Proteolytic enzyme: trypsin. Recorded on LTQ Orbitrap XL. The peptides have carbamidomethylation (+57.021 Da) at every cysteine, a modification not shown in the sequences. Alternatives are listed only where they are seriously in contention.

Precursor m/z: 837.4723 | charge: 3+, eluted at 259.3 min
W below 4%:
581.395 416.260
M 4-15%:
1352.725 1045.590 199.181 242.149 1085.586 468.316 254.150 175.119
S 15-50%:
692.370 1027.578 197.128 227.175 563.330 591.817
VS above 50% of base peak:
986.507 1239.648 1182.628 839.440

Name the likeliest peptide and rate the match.
LLLQIFSETLLGPVFFEFIQR
Confidence: 0.99

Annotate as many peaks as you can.
- 175.12: y1
- 416.26: y3
- 563.33: y4
- 692.37: y5
- 839.44: y6
- 986.51: y7
- 1182.63: y9
- 591.82: y9 2+
- 1239.65: y10
- 1352.73: y11
- 227.18: b2
- 468.32: b4
- 581.40: b5
- 1045.59: b9
- 1027.58: b9-H2O
- 199.18: a2
- 197.13: int. PV
- 242.15: int. LQ
- 254.15: int. GPV

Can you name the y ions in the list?
y1, y3, y4, y5, y6, y7, y9, y10 and y11.